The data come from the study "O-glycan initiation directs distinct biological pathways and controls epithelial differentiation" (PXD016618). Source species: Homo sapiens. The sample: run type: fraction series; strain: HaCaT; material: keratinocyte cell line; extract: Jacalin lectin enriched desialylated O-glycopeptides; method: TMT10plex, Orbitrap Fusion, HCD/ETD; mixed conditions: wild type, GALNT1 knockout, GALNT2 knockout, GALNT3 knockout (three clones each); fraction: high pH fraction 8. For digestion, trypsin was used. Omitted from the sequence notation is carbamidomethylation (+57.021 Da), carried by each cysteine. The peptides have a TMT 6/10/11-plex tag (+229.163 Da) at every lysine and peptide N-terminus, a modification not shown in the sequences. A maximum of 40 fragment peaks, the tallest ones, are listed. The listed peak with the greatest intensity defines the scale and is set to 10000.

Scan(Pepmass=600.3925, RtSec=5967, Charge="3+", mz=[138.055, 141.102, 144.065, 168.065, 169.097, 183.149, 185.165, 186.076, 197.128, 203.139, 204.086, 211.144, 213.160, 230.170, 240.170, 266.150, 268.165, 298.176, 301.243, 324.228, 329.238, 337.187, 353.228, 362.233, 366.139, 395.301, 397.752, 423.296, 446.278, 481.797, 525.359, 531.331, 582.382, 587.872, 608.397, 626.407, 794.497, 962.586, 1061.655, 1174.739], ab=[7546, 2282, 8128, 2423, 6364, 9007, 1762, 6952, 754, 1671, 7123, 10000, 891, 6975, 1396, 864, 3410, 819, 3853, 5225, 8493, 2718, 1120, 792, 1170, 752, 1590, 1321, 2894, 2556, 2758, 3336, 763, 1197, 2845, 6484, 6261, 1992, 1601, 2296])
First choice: VPVTPAPAVIPILVIA
Est. probability: 0.99
Chemical formula: C85[13C]4H152N17[15N]O20 | Theoretical neutral mass: 1798.1535 Da | Precursor mass error: +1.2 ppm | Matched intensity: 42% | Taxon: Homo sapiens | Residues the ladder does not order: P2-V3, P5-A6, P7-A8, P11-V14, I15-A16
Marked peaks: 203.139 y2 | 230.170 cleaved tag | 266.150 int(PAP) | 268.165 int(PAV) | 298.176 int(PVT) | 301.243 a1 | 324.228 int(IPI) | 329.238 b1 | 337.187 int(PAPA) | 423.296 int(VIPI) | 525.359 b3 | 608.397 b4-H2O | 626.407 b4 | 794.497 b6 | 962.586 b8 | 1061.655 b9 | 1174.739 b10